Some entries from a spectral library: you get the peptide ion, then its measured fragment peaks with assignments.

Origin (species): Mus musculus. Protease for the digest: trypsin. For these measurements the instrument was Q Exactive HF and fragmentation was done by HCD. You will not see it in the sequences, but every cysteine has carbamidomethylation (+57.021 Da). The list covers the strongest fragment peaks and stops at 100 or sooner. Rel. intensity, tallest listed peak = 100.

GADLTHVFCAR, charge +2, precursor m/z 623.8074
- (110.072,46.4) = imm. H
- (116.071,3.7)
- (120.081,10.9) = imm. F
- (122.072,4.1)
- (129.066,30.3) = b2
- (129.103,15.6)
- (130.087,7.8)
- (133.043,4.3) = imm. C(cam)
- (136.076,26.4)
- (141.066,3.9)
- (147.113,11.4)
- (157.109,3.1) = y1-H2O
- (158.093,11.2) = y1-NH3
- (159.077,3.5) = int. AD-CO
- (165.103,4.9)
- (167.093,5.7)
- (172.108,7.4)
- (174.092,3.1)
- (175.119,33.6) = y1
- (185.092,6.8)
- (187.072,3.5) = int. AD
- (195.088,8.8)
- (197.129,4.5) = int. LT-H2O
- (201.124,19.9) = int. DL-CO
- (209.140,22.3) = int. HV-CO
- (211.119,3.8) = int. TH-CO
- (212.103,3.3)
- (213.087,12.0)
- (215.139,6.6) = int. LT
- (219.113,21.6)
- (221.104,6.1) = int. TH-H2O
- (222.088,3.5)
- (226.155,4.4)
- (229.119,5.3) = int. DL
- (229.130,4.5) = y2-NH3
- (230.114,4.0)
- (232.076,5.6) = int. CA
- (237.135,18.3) = int. HV
- (239.114,25.0) = int. TH
- (240.135,3.8)
- (244.093,71.5) = b3
- (244.166,13.0)
- (246.157,9.2) = y2
- (254.161,4.3)
- (267.117,21.3)
- (295.112,5.0)
- (300.120,7.6)
- (303.302,3.8)
- (308.107,5.8) = int. FC
- (312.156,7.4) = int. DLT-H2O
- (314.135,3.7)
- (327.131,5.7)
- (329.182,12.5) = a4
- (330.167,3.2) = int. DLT
- (336.130,4.2)
- (338.183,12.4) = int. THV
- (342.129,3.1)
- (345.141,5.5)
- (352.198,4.0) = int. LTH
- (357.177,4.0) = b4
- (366.193,6.3)
- (379.144,3.6) = int. FCA
- (384.203,5.2) = int. HVF
- (389.161,12.9) = y3-NH3
- (395.195,19.5) = y6²⁺
- (406.187,17.6) = y3
- (407.176,4.1) = int. VFC
- (412.220,3.4)
- (415.111,3.1)
- (425.167,3.1)
- (449.216,4.6)
- (451.267,3.3) = int. LTHV
- (458.225,3.8) = b5
- (494.761,3.2)
- (509.248,13.1)
- (532.252,6.9)
- (536.229,9.2) = y4-NH3
- (553.256,100.0) = y4
- (567.292,7.9) = a6
- (577.272,7.4) = b6-H2O
- (595.285,7.6) = b6
- (652.325,92.0) = y5
- (666.357,3.7) = a7
- (694.351,4.7) = b7
- (719.332,5.3)
- (724.384,4.6)
- (772.356,5.8) = y6-NH3
- (789.384,85.7) = y6
- (793.404,10.1)
- (804.420,4.3)
- (832.416,3.5)
- (846.405,7.0)
- (872.421,4.0) = y7-H2O
- (873.407,4.0) = y7-NH3
- (882.395,9.6)
- (890.432,55.8) = y7
- (905.466,4.7)
- (953.433,7.3)
- (1003.515,6.5) = y8
- (1118.544,4.7) = y9
Conf.: very high, 99%

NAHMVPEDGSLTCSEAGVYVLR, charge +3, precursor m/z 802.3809
- (110.072,31.7) = imm. H
- (119.082,6.4)
- (120.081,24.7)
- (124.948,5.9)
- (129.066,5.5)
- (129.103,52.7)
- (130.087,21.3)
- (132.081,7.2)
- (133.043,10.6) = imm. C(cam)
- (136.076,42.2) = imm. Y
- (143.118,5.9)
- (147.113,38.0)
- (155.082,5.2)
- (158.093,6.2) = a2
- (159.092,17.0)
- (159.113,7.6)
- (172.072,6.0)
- (175.119,33.9) = y1
- (178.134,5.3)
- (181.098,5.5)
- (185.092,8.1)
- (185.165,7.1)
- (199.108,10.0)
- (199.181,25.0)
- (200.140,6.1)
- (201.124,6.4)
- (213.087,7.4)
- (217.082,9.1)
- (218.150,10.8)
- (227.103,16.9)
- (227.176,20.5)
- (228.135,5.6) = int. AGV
- (235.119,6.8)
- (235.144,6.1)
- (240.098,5.5)
- (244.166,20.7)
- (246.181,13.1)
- (253.094,6.8)
- (262.086,8.4)
- (263.140,5.5)
- (269.107,7.0)
- (272.172,10.6)
- (275.104,5.5)
- (283.144,5.7)
- (303.310,20.3)
- (311.139,10.7)
- (311.172,5.3)
- (319.198,16.5)
- (320.160,6.6) = int. GVY
- (323.147,32.9) = b3
- (335.503,5.4)
- (342.130,13.1) = int. PED
- (351.167,8.9)
- (359.104,7.0)
- (361.209,5.6)
- (364.165,32.9)
- (367.136,5.3)
- (387.272,9.9) = y3
- (391.198,7.8) = int. AGVY
- (402.144,5.7)
- (424.258,5.5)
- (426.192,9.4) = a4
- (430.139,14.3)
- (448.151,8.1) = int. CSEA
- (454.187,48.9) = b4
- (498.579,5.2)
- (517.273,5.7)
- (525.262,9.8) = a5
- (550.336,33.5) = y4
- (553.256,59.0) = b5
- (557.208,6.8)
- (558.235,12.2)
- (576.246,100.0)
- (578.331,5.5)
- (613.303,8.8)
- (649.404,9.6) = y5
- (705.289,8.5)
- (706.427,37.3) = y6
- (728.334,7.1)
- (777.463,36.7) = y7
- (784.326,5.5)
- (785.330,8.9)
- (799.368,8.3)
- (808.431,8.2)
- (888.496,7.1) = y8-H2O
- (906.506,13.8) = y8
- (912.462,5.3)
- (991.522,8.5)
- (992.524,8.9)
- (993.540,40.3) = y9
- (1020.421,11.2) = b10-H2O
- (1026.497,6.4)
- (1027.496,14.6)
- (1038.430,8.3) = b10
- (1153.566,16.4) = y10
- (1154.574,23.9)
- (1254.612,25.3) = y11
- (1278.582,7.1)
- (1305.072,5.9)
- (1421.272,5.3)
Conf.: very high, 99%